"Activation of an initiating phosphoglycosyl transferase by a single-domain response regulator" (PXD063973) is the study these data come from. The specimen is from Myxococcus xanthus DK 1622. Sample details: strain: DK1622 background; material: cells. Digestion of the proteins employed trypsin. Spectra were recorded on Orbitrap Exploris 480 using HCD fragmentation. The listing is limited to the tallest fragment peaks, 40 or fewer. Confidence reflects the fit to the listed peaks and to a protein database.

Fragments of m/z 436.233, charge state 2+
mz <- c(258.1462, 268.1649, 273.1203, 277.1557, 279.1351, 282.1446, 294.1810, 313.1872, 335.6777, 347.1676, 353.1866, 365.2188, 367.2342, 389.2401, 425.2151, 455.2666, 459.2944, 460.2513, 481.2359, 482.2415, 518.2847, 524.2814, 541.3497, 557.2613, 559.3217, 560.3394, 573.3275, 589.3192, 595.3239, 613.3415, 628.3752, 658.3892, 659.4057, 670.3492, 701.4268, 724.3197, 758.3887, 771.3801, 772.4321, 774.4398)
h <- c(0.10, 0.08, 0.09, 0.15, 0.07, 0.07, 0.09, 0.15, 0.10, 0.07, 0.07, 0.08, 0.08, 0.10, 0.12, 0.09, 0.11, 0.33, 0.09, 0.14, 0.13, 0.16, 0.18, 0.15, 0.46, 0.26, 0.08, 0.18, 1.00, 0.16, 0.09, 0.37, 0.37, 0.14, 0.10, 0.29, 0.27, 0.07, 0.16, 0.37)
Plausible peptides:
- LYAVYSR 0.90
Modified residues: none | Chemical formula: C41H62N10O11 | Intensity explained: 24% | Bonds covered: 4 of 6
Fragment assignments:
* 425.2151 = y3
* 524.2814 = y4
* 595.3239 = y5
* 758.3887 = y6
* 277.1557 = b2